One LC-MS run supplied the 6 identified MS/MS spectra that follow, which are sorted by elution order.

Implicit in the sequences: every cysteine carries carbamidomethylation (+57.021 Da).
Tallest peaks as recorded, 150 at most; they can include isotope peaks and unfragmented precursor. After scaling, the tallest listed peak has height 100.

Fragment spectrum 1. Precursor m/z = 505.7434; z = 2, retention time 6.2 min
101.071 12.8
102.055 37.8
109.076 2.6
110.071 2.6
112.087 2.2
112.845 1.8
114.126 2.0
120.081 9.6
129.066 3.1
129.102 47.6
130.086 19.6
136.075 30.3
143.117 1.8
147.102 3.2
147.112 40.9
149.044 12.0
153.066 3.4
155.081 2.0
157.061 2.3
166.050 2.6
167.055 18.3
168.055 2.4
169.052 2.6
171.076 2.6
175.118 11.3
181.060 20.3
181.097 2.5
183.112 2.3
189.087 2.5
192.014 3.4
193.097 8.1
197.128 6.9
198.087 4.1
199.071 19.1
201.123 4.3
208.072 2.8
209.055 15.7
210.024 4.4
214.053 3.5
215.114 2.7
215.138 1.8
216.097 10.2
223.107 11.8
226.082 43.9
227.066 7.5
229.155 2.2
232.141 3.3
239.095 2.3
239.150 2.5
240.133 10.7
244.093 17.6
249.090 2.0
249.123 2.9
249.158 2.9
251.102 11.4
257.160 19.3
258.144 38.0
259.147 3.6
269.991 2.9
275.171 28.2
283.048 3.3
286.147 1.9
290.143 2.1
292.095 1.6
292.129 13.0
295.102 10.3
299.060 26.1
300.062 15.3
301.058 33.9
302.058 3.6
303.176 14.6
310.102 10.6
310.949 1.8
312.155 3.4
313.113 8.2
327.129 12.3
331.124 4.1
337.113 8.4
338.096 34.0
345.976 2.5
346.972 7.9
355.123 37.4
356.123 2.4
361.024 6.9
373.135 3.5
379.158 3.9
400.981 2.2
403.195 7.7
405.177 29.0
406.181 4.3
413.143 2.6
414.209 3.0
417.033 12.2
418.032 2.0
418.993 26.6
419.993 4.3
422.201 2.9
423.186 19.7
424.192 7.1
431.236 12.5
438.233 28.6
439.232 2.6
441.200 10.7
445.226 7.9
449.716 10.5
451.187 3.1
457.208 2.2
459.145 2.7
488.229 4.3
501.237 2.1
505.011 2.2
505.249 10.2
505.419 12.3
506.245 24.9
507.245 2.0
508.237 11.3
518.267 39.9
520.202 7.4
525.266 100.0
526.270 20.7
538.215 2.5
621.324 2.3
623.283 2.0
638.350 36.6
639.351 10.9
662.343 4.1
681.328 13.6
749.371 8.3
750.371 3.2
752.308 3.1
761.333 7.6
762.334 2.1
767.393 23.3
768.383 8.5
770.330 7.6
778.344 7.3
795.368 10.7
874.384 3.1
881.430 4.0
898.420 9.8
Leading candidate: ENELSYQK, 99%
PTMs: none
Matched intensity: 46%
Observed mass: 1009.472 Da
Order taken from the database: none
Fragment matches: 101.071 = immonium Q | 102.055 = a1+ | 129.102 = y1-H2O+ | 130.086 = y1-NH3+ | 136.075 = immonium Y | 147.112 = y1+ | 183.112 = int LS-H2O | 201.123 = int LS | 216.097 = a2+ | 223.107 = int SY-CO | 226.082 = b2-H2O+ | 227.066 = b2-NH3+ | 244.093 = b2+ | 251.102 = int SY | 257.160 = y2-H2O+ | 258.144 = y2-NH3+ | 259.147 = y2-NH3+ isotope | 275.171 = y2+ | 292.129 = int YQ | 355.123 = b3-H2O+ | 356.123 = b3-H2O+ isotope | 373.135 = b3+ | 379.158 = int SYQ | 438.233 = y3+ | 508.237 = y4-NH3+ | 525.266 = y4+ | 526.270 = y4+ isotope | 621.324 = y5-NH3+ | 638.350 = y5+ | 639.351 = y5+ isotope | 767.393 = y6+ | 881.430 = y7+

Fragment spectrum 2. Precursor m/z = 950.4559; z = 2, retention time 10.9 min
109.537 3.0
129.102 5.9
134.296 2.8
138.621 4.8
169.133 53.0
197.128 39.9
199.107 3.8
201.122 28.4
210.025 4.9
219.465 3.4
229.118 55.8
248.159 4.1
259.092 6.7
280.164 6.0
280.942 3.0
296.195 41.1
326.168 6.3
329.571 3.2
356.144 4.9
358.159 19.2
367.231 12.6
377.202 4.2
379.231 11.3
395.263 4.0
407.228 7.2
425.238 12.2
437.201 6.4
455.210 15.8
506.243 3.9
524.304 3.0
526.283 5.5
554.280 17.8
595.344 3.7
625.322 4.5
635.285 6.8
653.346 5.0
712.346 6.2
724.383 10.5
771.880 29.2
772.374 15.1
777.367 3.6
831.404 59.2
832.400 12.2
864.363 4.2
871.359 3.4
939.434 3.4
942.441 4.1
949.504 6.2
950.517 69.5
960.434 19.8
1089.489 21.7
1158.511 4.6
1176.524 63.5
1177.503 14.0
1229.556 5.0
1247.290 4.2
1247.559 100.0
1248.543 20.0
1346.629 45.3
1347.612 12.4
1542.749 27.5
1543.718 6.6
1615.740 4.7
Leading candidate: VEEPVVASEEPVEEETK, 99%
PTMs: none
Matched intensity: 73%
Observed mass: 1898.897 Da
Order taken from the database: V1-E2, P11-V12, T16-K17
Fragment matches: 129.102 = y1-H2O+ | 169.133 = int PV-CO | 197.128 = int PV | 201.122 = a2+ | 229.118 = b2+ | 248.159 = y2+ | 259.092 = int EE | 296.195 = int PVV | 326.168 = int EPV | 356.144 = int EEP | 358.159 = b3+ | 367.231 = int PVVA | 377.202 = y3+ | 425.238 = int EPVV | 437.201 = b4-H2O+ | 455.210 = b4+ | 506.243 = y4+ | 526.283 = a5+ | 554.280 = b5+ | 635.285 = y5+ | 653.346 = b6+ | 724.383 = b7+ | 771.880 = y14++ | 831.404 = y7+ | 942.441 = y8-H2O+ | 1089.489 = y9+ | 1158.511 = y10-H2O+ | 1176.524 = y10+ | 1229.556 = y11-H2O+ | 1247.559 = y11+ | 1346.629 = y12+ | 1542.749 = y14+

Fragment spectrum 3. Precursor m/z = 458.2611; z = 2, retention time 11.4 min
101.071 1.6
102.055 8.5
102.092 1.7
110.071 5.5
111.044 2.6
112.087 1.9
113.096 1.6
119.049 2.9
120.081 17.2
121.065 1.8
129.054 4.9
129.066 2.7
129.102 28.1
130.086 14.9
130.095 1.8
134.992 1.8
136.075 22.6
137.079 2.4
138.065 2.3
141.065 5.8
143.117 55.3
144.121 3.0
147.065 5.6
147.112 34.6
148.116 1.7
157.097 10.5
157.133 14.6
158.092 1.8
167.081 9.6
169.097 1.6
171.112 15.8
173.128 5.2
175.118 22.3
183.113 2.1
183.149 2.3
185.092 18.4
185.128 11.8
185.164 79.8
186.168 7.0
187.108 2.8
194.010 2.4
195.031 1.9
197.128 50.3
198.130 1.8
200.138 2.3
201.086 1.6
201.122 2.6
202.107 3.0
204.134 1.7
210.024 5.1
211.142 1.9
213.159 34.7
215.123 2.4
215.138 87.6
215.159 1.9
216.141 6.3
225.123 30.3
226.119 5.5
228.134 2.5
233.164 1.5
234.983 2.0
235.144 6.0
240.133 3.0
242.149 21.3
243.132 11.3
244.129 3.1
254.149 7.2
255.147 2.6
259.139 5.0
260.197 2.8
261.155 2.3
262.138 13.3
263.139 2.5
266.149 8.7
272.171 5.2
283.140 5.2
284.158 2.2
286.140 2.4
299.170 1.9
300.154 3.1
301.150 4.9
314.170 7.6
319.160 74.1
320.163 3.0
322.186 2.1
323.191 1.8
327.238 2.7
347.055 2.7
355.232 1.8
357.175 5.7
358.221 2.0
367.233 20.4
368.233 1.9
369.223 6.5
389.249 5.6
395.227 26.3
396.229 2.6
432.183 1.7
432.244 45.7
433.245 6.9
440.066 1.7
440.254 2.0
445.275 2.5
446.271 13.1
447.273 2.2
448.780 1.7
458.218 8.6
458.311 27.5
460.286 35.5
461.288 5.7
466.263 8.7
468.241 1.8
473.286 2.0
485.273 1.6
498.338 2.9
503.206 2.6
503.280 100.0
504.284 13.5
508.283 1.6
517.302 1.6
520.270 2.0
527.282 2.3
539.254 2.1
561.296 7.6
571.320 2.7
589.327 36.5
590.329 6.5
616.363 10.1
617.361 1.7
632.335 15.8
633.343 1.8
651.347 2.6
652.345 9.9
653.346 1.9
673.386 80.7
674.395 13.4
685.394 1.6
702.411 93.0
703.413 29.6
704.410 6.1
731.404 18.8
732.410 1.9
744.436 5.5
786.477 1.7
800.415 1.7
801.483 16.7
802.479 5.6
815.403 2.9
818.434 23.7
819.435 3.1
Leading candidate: ELGLAIGDK, 99%
PTMs: none
Matched intensity: 40%
Observed mass: 914.508 Da
Order taken from the database: E1-L2
Fragment matches: 102.055 = a1+ | 129.102 = y1-H2O+ | 130.086 = y1-NH3+ | 147.112 = y1+ | 148.116 = y1+ isotope | 215.138 = a2+ | 216.141 = a2+ isotope | 225.123 = b2-H2O+ | 242.149 = int GLA | 243.132 = b2+ | 244.129 = y2-H2O+ | 262.138 = y2+ | 263.139 = y2+ isotope | 286.140 = int IGD | 300.154 = b3+ | 301.150 = y3-H2O+ | 319.160 = y3+ | 320.163 = y3+ isotope | 355.232 = int LGLA | 357.175 = int AIGD | 395.227 = b4-H2O+ | 396.229 = b4-H2O+ isotope | 432.244 = y4+ | 433.245 = y4+ isotope | 466.263 = b5-H2O+ | 485.273 = y5-H2O+ | 503.280 = y5+ | 504.284 = y5+ isotope | 616.363 = y6+ | 617.361 = y6+ isotope | 673.386 = y7+ | 674.395 = y7+ isotope

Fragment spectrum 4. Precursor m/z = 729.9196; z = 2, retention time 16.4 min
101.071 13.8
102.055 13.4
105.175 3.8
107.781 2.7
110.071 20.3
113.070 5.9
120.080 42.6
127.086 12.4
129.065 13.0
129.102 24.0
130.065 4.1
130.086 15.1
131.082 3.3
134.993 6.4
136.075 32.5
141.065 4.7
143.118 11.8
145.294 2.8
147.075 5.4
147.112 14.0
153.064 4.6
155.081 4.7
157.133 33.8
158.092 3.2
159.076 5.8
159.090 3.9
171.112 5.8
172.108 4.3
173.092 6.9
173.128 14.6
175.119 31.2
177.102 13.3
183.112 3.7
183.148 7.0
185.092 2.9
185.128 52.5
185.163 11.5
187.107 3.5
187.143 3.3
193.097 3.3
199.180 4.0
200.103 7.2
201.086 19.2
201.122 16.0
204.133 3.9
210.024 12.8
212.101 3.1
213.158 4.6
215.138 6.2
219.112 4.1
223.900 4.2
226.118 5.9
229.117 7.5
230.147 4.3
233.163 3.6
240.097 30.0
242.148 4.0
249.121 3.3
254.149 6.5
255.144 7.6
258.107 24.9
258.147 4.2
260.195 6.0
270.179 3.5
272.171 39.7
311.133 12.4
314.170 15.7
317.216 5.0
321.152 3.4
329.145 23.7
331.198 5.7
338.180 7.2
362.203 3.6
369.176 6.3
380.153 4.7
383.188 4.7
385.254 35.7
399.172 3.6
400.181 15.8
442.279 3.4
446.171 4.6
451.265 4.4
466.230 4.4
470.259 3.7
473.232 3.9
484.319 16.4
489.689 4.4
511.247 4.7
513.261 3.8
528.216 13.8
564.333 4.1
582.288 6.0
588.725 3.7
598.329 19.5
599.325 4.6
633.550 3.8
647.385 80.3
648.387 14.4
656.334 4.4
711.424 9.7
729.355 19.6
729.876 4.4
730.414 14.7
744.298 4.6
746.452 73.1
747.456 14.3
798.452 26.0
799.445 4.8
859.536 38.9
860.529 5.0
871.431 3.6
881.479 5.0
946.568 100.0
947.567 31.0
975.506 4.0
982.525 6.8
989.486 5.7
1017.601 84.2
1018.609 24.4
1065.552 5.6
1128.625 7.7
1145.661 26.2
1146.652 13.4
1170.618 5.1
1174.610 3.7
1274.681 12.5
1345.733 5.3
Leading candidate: IAEQASLVYVLPR, 99%
PTMs: none
Matched intensity: 63%
Observed mass: 1457.825 Da
Order taken from the database: none
Fragment matches: 101.071 = immonium Q | 102.055 = immonium E | 131.082 = int AS-CO | 136.075 = immonium Y | 141.065 = int AS-H2O | 157.133 = a2+ | 158.092 = y1-NH3+ | 159.076 = int AS | 172.108 = int QA-CO | 173.092 = int AE-CO | 173.128 = int SL-CO | 175.119 = y1+ | 183.112 = int SL-H2O | 185.128 = b2+ | 185.163 = int LV-CO | 200.103 = int QA | 201.086 = int AE | 201.122 = int SL | 213.158 = int LV | 240.097 = int EQ-H2O | 255.144 = y2-NH3+ | 258.107 = int EQ | 272.171 = y2+ | 311.133 = int AEQ-H2O | 314.170 = b3+ | 329.145 = int AEQ | 362.203 = int VYV | 385.254 = y3+ | 400.181 = int AEQA | 484.319 = y4+ | 513.261 = b5+ | 564.333 = y10-H2O++ | 582.288 = b6-H2O+ | 647.385 = y5+ | 648.387 = y5+ isotope | 746.452 = y6+ | 747.456 = y6+ isotope | 859.536 = y7+ | 946.568 = y8+ | 947.567 = y8+ isotope | 975.506 = b9+ | 1017.601 = y9+ | 1018.609 = y9+ isotope | 1128.625 = y10-NH3+ | 1145.661 = y10+ | 1170.618 = b11-NH3+ | 1345.733 = y12+

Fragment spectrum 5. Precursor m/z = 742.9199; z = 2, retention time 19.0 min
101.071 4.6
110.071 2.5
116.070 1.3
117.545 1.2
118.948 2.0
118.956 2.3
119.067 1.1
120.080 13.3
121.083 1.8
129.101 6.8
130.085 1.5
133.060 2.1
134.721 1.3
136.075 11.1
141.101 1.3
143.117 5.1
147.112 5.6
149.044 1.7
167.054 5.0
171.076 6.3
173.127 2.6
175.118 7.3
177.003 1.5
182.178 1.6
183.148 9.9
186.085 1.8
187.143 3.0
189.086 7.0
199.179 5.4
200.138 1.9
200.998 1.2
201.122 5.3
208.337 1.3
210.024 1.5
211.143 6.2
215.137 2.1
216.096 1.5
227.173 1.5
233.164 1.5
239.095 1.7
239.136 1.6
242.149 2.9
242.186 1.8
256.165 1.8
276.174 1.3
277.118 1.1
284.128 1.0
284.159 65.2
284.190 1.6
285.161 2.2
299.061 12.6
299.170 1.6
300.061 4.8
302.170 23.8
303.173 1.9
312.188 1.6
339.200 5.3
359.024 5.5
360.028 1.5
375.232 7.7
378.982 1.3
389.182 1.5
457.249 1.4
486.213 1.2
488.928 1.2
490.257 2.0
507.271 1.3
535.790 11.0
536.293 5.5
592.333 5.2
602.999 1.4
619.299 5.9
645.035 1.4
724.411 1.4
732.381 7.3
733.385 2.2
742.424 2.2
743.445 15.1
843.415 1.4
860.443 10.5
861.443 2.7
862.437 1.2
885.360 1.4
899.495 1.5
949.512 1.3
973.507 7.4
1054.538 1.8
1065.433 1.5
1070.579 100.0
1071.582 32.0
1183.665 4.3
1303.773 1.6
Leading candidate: STLLPLQIEDLSR, 99%
PTMs: none
Matched intensity: 68%
Observed mass: 1483.825 Da
Order taken from the database: S1-T2, P5-L6, L11-S12
Fragment matches: 101.071 = immonium Q | 171.076 = b2-H2O+ | 173.127 = int LS-CO | 175.118 = y1+ | 183.148 = int LP-CO | 187.143 = int TL-CO | 189.086 = b2+ | 199.179 = int LL-CO | 201.122 = int LS | 211.143 = int LP | 215.137 = int TL | 227.173 = int LL | 242.149 = int LQ | 284.159 = b3-H2O+ | 285.161 = b3-H2O+ isotope | 302.170 = b3+ | 303.173 = b3+ isotope | 339.200 = int PLQ | 375.232 = y3+ | 486.213 = int QIED | 490.257 = y4+ | 535.790 = y9++ | 536.293 = y9++ isotope | 592.333 = y10++ | 619.299 = y5+ | 732.381 = y6+ | 733.385 = y6+ isotope | 843.415 = y7-NH3+ | 860.443 = y7+ | 861.443 = y7+ isotope | 1070.579 = y9+ | 1071.582 = y9+ isotope | 1183.665 = y10+

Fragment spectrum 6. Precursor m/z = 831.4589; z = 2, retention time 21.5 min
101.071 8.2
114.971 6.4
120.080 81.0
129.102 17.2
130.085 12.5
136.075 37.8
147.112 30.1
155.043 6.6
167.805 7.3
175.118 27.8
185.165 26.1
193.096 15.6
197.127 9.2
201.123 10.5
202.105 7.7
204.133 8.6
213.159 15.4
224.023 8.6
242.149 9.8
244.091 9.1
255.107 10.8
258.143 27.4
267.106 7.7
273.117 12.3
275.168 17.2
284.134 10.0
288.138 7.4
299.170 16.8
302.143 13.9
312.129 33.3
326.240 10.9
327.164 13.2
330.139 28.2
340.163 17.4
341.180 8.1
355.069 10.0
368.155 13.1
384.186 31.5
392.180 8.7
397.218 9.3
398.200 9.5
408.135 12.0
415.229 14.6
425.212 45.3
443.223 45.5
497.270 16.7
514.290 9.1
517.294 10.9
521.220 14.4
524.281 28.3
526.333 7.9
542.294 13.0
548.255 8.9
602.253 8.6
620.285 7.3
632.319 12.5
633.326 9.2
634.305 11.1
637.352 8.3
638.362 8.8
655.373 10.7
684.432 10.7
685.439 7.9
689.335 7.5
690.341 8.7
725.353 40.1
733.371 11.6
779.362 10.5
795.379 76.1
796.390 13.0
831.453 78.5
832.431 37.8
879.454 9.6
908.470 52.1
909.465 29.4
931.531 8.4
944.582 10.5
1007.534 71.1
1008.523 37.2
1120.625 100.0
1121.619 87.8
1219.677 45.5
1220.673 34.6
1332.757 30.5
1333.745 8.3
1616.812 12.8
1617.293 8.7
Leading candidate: GSGGALVLVIYDEIQK, 98%
PTMs: none
Matched intensity: 63%
Observed mass: 1660.903 Da
Order taken from the database: G1-A5, E13-I14
Fragment matches: 101.071 = immonium Q | 129.102 = y1-H2O+ | 130.085 = y1-NH3+ | 136.075 = immonium Y | 147.112 = y1+ | 185.165 = int LV-CO | 213.159 = int LV | 242.149 = int IQ | 258.143 = y2-NH3+ | 273.117 = int SGGA | 275.168 = y2+ | 299.170 = int GGAL | 302.143 = a5+ | 312.129 = b5-H2O+ | 326.240 = int LVL | 330.139 = b5+ | 392.180 = int IYD | 408.135 = int YDE | 415.229 = a6+ | 425.212 = b6-H2O+ | 443.223 = b6+ | 517.294 = y4+ | 521.220 = int IYDE | 524.281 = b7-H2O+ | 542.294 = b7+ | 632.319 = y5+ | 633.326 = y5+ isotope | 637.352 = b8-H2O+ | 655.373 = b8+ | 795.379 = y6+ | 831.453 = parent++ | 908.470 = y7+ | 909.465 = y7+ isotope | 1007.534 = y8+ | 1120.625 = y9+ | 1121.619 = y9+ isotope | 1219.677 = y10+ | 1220.673 = y10+ isotope | 1332.757 = y11+

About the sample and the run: Organisms in this study: Dictyostelium discoideum and Salmonella enterica subsp. enterica serovar Typhimurium str. 14028S. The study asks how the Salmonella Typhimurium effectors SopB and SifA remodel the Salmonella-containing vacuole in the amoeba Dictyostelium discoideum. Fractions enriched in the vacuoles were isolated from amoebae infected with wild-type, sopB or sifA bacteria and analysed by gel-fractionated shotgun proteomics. Experimental condition: fraction: gel slice 5. The protein sample was treated with trypsin for digestion. Recorded with HCD fragmentation (instrument: Q Exactive).